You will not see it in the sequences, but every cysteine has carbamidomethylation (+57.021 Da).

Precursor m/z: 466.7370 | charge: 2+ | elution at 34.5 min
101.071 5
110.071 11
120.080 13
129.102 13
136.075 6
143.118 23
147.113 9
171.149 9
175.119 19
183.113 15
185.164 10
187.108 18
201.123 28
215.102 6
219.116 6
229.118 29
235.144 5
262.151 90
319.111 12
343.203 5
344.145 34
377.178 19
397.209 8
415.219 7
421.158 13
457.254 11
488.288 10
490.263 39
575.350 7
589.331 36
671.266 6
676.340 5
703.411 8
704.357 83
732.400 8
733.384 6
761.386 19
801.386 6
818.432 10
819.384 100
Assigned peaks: 175.12 y1 | 262.15 y2 | 377.18 y3 | 490.26 y4 | 589.33 y5 | 704.36 y6 | 819.38 y7 | 229.12 b2 | 344.15 b3 | 201.12 a2 | 187.11 internal-DV-CO | 215.10 internal-DV | 415.22 internal-VIDS
Hits:
- IDDVIDSR [99%]
Mods: none
Explained intensity: 66%
Backbone bonds with an ion: 7 of 7
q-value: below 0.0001
From protein: Polypeptide N-acetylgalactosaminyltransferase 11 (GALNT11, Q8NCW6)
Location: 76-83
Species: Homo sapiens
Residues the ladder does not order: none

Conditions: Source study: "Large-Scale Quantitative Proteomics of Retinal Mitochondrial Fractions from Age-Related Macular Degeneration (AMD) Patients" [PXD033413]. The sample was prepared from Homo sapiens. Sample details: material: retinal pigment epithelium, organelle-enriched fraction; clinical group: early AMD (Minnesota Grading System stage 2). Digest: trypsin. Run on Orbitrap Fusion Lumos.